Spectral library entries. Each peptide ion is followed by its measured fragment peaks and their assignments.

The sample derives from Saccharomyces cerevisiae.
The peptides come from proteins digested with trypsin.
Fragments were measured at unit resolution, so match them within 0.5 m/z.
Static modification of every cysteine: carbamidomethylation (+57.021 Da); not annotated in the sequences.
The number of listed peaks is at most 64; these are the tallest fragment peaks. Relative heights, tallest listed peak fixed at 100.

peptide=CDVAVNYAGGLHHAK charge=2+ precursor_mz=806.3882
	446.2   100 (b4)
	797.9   64
	728.4   60
	355.2   59 (y3)
	719.4   58 (y7)
	822.4   52 (b7)
	953.5   46 (y9)
	375.2   44 (b3)
	790.5   40 (y8)
	808.4   37
	752.4   36
	619.4   34 (y12(2+))
	1238.7   31
	639.4   31
	226.2   30
	492.3   28 (y4)
	798.4   27
	545.3   27 (b5)
	670.4   26
	657.3   26
	808.4   24
	408.3   23
	546.3   23
	620.4   23
	785.4   23
	698.4   22
	1068.6   21
	1149.6   21 (y11-17)
	499.3   21
	433.2   20
	449.3   20
	668.9   20 (y13(2+))
	734.9   20
	650.8   19
	743.9   19
	659.8   19
	734.4   19
	757.8   18
	729.4   18
	611.3   18
	729.4   18
	619.9   18
	731.4   18
	251.2   17
	783.9   16
	745.4   16
	799.9   15
	1068.5   15
	610.3   15
	277.1   15
	631.3   15 (a6)
	798.4   14
	662.4   14 (y6)
	698.4   13
	548.3   13
	791.5   13 (y8 M+1)
	753.3   13
	680.3   13
	1008.5   13
	492.3   13
	726.4   13 (y14(2+))
	259.1   12
	728.9   12
	955.5   12
Confidence in the match: almost certain, 99%

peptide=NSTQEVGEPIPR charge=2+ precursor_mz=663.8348
	668.4   100 (y6)
	767.5   59 (y7)
	669.4   42 (y6 M+1)
	482.3   37 (y4)
	560.3   29 (b5)
	896.5   26 (y8)
	659.3   23 (b6)
	897.5   22
	272.2   17 (y2)
	611.4   16 (y5)
	655.4   15
	654.9   14 (parent-18(2+))
	483.3   13 (y4 M+1)
	446.2   12
	768.5   11 (y7 M+1)
	1024.6   11 (y9)
	1025.6   11
	357.2   10
	341.2   9
	563.8   9
	414.2   9 (b4-17)
	563.3   9 (y10(2+))
	786.9   8
	687.4   8
	631.3   8 (a6)
	646.4   7
	414.2   7
	605.3   7
	659.0   7
	751.4   7
	488.3   7
	560.8   7
	524.2   6
	674.4   6
	750.9   6
	303.2   6 (b3)
	286.2   6 (b3-17)
	415.2   6
	562.3   6
	589.3   6
	636.4   6
	645.9   5
	624.3   5
	698.7   5
	837.4   5
	878.5   5 (y8-18)
	413.2   5 (b4-18)
	571.0   5
	383.2   5
	659.3   5
	1125.6   5 (y10)
	837.5   5
	699.3   5 (b7-17)
	515.3   5
	613.4   5
	599.3   5
	588.8   5
	641.3   5 (b6-18)
	431.2   5 (b4)
	641.8   5
	457.4   4
	513.3   4
	273.2   4
	517.3   4
Confidence in the match: almost certain, 99%

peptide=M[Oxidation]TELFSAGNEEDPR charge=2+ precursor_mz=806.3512
	491.3   100 (b4)
	974.5   96 (y9)
	638.3   79 (b5)
	797.4   78 (parent-18(2+))
	817.4   61
	378.2   59 (b3)
	435.3   46
	1121.5   44 (y10)
	272.2   43 (y2)
	774.9   43
	975.5   41 (y9 M+1)
	816.4   40 (y7)
	808.4   39
	798.4   39
	273.2   36
	314.2   31
	334.2   28
	318.2   28
	639.3   28 (b5 M+1)
	516.3   26 (y4)
	620.3   26 (b5-18)
	1122.5   25 (y10 M+1)
	778.4   23 (b7-18)
	818.4   21
	219.1   21
	798.9   20
	799.4   20
	710.8   20
	808.9   20
	243.1   19
	561.3   19 (y10(2+))
	620.3   18
	779.4   18
	476.2   18
	888.4   18
	974.4   18
	698.8   18
	573.7   17
	476.3   17
	822.4   17
	1059.0   17
	295.2   17
	508.1   17
	429.2   17
	610.3   17 (a5)
	777.4   16
	627.8   16
	971.5   16
	797.9   16
	249.1   16 (b2)
	797.9   16
	683.3   16
	306.2   15
	327.2   15
	672.4   15
	808.9   15
	887.4   15 (y8)
	707.9   15
	633.3   15
	679.3   15
	996.5   15
	378.2   15
	673.8   15
	726.4   15
Confidence in the match: almost certain, 99%

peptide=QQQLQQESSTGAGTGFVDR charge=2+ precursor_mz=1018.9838
	1010.5   100
	593.3   95 (y5)
	498.3   68 (b4)
	1010.0   65 (parent-18(2+))
	481.3   58 (b4-17)
	1011.0   53
	626.4   53 (b5)
	751.4   50 (y7)
	368.2   45 (b3-17)
	1021.0   45
	609.4   37 (b5-17)
	980.5   30 (y10)
	1011.5   29
	627.4   28 (b5 M+1)
	369.2   26
	891.5   26
	369.2   25
	257.2   24 (b2)
	1022.0   24
	1024.5   23
	389.2   22 (y3)
	593.2   22
	497.2   21
	390.3   21
	1067.6   19 (y11)
	827.4   18
	879.4   18 (y9)
	744.4   18
	880.5   18
	707.7   17
	784.4   16
	1002.0   16
	370.2   16
	818.4   15
	737.4   15 (b6-17)
	822.4   14 (y8)
	879.5   14
	1021.5   14
	609.3   14
	445.3   14
	893.4   14
	929.4   14
	550.3   13
	739.4   13
	887.7   13
	440.2   13
	993.5   13
	290.2   13 (y2)
	483.3   13
	1011.5   13
	499.3   12 (b4 M+1)
	874.4   12
	340.2   11
	499.3   11
	1154.6   11 (y12)
	427.2   11
	515.3   11
	698.2   11
	694.4   11 (y6)
	688.3   11
	752.4   11 (y7 M+1)
	755.4   11
	694.4   11
	784.4   11
Confidence in the match: almost certain, 99%

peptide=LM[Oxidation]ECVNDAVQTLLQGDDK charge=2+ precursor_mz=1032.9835
	675.4   100 (y6)
	558.3   94
	434.2   89 (y4)
	562.3   50 (y5)
	1017.6   44 (y9)
	903.0   40 (y16(2+))
	621.3   37 (a5)
	1035.0   37
	1002.0   33
	649.3   32 (b5)
	788.5   30 (y7)
	889.5   27 (y8)
	459.2   25
	1035.5   24
	359.1   23 (y3-18)
	550.2   21 (b4)
	895.5   21
	1025.5   21
	1117.1   20
	1018.6   20 (y9 M+1)
	1048.5   20 (b9)
	650.3   19
	901.0   19
	984.0   19
	633.3   19
	390.2   18 (b3)
	1049.5   18
	551.2   17
	904.5   16
	1001.0   16
	865.9   16
	960.0   16
	642.7   16
	891.5   16
	1025.0   16
	309.2   16
	1188.7   15
	531.3   15
	879.4   15
	256.2   15
	1003.0   15
	377.2   14 (y3)
	789.5   14
	1026.8   14
	852.5   14
	949.4   14 (b8)
	460.2   13
	529.3   13
	643.4   13
	789.4   13 (y7 M+1)
	827.4   13
	976.5   13 (y17(2+))
	550.2   13
	545.3   13 (y5-17)
	556.4   13
	711.4   13
	992.5   13
	459.3   13
	631.9   13
	999.5   13
	632.3   12
	734.4   12
	333.2   12
	732.9   12
Confidence in the match: almost certain, 99%